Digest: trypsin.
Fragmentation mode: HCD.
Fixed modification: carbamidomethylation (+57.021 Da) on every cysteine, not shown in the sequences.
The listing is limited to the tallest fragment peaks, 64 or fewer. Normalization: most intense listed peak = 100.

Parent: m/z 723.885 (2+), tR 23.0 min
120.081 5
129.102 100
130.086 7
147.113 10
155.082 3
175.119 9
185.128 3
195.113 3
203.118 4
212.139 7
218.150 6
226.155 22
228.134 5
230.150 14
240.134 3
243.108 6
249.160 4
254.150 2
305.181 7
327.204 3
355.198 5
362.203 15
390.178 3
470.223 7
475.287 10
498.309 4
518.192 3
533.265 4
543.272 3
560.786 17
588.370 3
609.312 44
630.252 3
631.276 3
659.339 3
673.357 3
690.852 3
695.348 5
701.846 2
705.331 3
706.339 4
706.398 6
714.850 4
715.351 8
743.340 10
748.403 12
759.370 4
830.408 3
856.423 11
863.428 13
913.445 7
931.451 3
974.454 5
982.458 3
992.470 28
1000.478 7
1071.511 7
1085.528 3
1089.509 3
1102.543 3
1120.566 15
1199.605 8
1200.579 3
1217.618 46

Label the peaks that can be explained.
| m/z | ion |
|---|---|
| 147.113 | y(1)+ |
| 218.150 | y(2)+ |
| 305.181 | y(3)+ |
| 362.203 | y(4)+ |
| 475.287 | y(5)+ |
| 588.370 | y(6)+ |
| 748.403 | y(7)+ |
| 863.428 | y(8)+ |
| 992.470 | y(9)+ |
| 1120.566 | y(10)+ |
| 560.786 | y(10)++ |
| 1217.618 | y(11)+ |
| 609.312 | y(11)++ |
| 673.357 | y(12)++ |
| 230.150 | b(2)+ |
| 327.204 | b(3)+ |
| 129.102 | y(1)-H2O+ |
| 130.086 | y(1)-NH3+ |
| 974.454 | y(9)-H2O+ |
| 1199.605 | y(11)-H2O+ |
| 212.139 | b(2)-H2O+ |
| 226.155 | int. KP |
| 355.198 | int. PKE |
| 470.223 | int. PKED |
| 518.192 | int. EDCL |
| 630.252 | int. PKEDC |
| 743.340 | int. PKEDCL |

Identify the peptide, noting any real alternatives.
TKPKEDCLLGSAK
Certainty: 99%

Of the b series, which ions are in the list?
b2 and b3.

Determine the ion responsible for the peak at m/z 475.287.
Peak at m/z 475.287, assigned y(5)+: the last 5 residues (LGSAK), charge 1+.